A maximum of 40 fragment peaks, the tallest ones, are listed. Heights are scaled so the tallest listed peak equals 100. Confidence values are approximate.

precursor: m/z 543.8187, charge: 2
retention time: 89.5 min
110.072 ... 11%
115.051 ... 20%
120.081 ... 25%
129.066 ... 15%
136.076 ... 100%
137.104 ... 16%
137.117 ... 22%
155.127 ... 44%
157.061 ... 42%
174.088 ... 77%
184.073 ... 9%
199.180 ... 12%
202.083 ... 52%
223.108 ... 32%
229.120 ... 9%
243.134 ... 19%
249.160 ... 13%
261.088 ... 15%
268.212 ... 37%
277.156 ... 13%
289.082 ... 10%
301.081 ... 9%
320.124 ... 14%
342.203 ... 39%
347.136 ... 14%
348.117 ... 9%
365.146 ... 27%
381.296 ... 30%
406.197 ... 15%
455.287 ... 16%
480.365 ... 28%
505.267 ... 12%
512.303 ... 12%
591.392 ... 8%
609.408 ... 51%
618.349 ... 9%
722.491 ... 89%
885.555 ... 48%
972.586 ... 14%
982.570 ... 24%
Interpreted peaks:
m/z 136.076: imm(Y)
m/z 722.491: y6
m/z 174.088: a2
m/z 202.083: b2
m/z 609.408: y5
m/z 885.555: y7
m/z 155.127: y1
m/z 342.203: int(LEV)
m/z 268.212: y2
m/z 381.296: y3
m/z 480.365: y4
m/z 365.146: b3
m/z 137.117: y1-18
m/z 243.134: int(LE)
m/z 455.287: int(LEVL)
m/z 406.197: int(YLE)
m/z 972.586: y8
m/z 347.136: b3-18
m/z 277.156: int(YL)
m/z 249.160: int(YL-28)
m/z 505.267: int(YLEV)
m/z 184.073: b2-18
m/z 229.120: int(EV)
m/z 348.117: b3-17
m/z 591.392: y5-18
Putative IDs:
  NSYLEVLLK(+8.01) | 0.99
Mods: a heavy SILAC label on K9
Formula: C44[13C]6H83N9[15N]2O15
Precursor mass error: +1.5 ppm
Share of listed intensity explained: 75%
Bond coverage: 8 of 8
Protein: Protein disulfide-isomerase A6 (PDIA6, Q15084)
Taxon: Homo sapiens
Observed mass: 1085.623 Da

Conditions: Species of origin: Homo sapiens. The sample: strain: SNU-1; material: cells; health: stomach cancer; fraction: fraction 7. Peptides were produced with trypsin as the protease. Tandem mass spectra were obtained on Q Exactive by means of HCD fragmentation.